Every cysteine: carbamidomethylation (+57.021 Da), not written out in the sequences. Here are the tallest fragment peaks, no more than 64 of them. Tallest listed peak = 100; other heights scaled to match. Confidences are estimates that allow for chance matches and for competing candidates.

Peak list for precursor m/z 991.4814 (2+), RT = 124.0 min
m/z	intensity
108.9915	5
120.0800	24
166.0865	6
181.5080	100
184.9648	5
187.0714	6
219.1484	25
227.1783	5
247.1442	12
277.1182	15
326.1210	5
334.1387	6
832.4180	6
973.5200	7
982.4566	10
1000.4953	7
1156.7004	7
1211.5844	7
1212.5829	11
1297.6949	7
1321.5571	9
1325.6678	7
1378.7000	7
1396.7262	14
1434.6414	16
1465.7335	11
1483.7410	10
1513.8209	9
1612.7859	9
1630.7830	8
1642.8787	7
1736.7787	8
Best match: FVSTLIDSHPDIASFGEF (prob. 0.99)
Formula: C92H132N20O29; Intensity explained: 54%; Cleavages seen: 10 of 17; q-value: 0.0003; Order taken from the database: F1-V2, S3-L5, D7-H9, P10-D11, G16-E17
Peaks accounted for: 120.0800 (imm F), 166.0865 (y1), 187.0714 (internal GE), 219.1484 (a2), 247.1442 (b2), 277.1182 (y2-H2O), 334.1387 (y3-H2O), 982.4566 (y9), 1000.4953 (b9), 1212.5829 (b11), 1321.5571 (y12), 1325.6678 (b12), 1378.7000 (b13-H2O), 1396.7262 (b13), 1434.6414 (y13), 1465.7335 (b14-H2O), 1483.7410 (b14), 1612.7859 (b15-H2O), 1630.7830 (b15)

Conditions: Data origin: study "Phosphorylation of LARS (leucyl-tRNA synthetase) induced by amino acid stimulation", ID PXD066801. Species of origin: Homo sapiens. Recorded for this sample: strain: HEK293T; material: cells; genotype: overexpression of FLAG-tagged LARS; extract: anti-FLAG affinity purification, in-gel digest of LARS band. Digested with trypsin. Instrument | Orbitrap Eclipse.